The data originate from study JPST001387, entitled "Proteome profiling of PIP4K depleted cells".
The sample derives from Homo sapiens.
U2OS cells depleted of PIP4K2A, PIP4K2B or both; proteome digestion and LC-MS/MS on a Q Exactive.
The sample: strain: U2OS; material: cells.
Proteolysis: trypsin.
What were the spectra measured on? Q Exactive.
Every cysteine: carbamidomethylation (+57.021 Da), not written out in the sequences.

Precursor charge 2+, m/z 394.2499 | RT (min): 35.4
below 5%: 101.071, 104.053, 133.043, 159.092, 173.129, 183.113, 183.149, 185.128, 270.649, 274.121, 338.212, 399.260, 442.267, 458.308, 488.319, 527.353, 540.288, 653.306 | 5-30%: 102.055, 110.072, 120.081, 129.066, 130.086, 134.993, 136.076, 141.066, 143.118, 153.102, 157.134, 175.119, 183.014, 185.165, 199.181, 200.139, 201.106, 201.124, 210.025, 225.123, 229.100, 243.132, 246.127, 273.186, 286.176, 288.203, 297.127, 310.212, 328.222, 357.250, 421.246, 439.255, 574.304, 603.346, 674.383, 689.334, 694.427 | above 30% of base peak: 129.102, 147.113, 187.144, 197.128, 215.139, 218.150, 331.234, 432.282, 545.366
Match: ELITLAK
Assignment confidence: high, 99%
Other possibilities: none
Modified residues: none
Elemental formula: C36H66N8O11
Calculated mass: 786.4851 Da
Cleavages seen: 5 of 6
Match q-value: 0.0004
From protein: Uridine 5'-monophosphate synthase (UMPS, P11172)
Protein's organism: Homo sapiens
Measured neutral mass: 786.485 Da
Peak labels: 102.055 [a1+]; 129.102 [y1-H2O+]; 130.086 [y1-NH3+]; 147.113 [y1+]; 157.134 [int LA-CO]; 185.128 [int LA]; 200.139 [y2-H2O+]; 201.124 [y2-NH3+]; 215.139 [a2+]; 218.150 [y2+]; 225.123 [b2-H2O+]; 243.132 [b2+]; 273.186 [y5++]; 286.176 [int TLA]; 328.222 [a3+]; 331.234 [y3+]; 399.260 [int ITLA]; 432.282 [y4+]; 439.255 [b4-H2O+]; 527.353 [y5-H2O+]; 545.366 [y5+]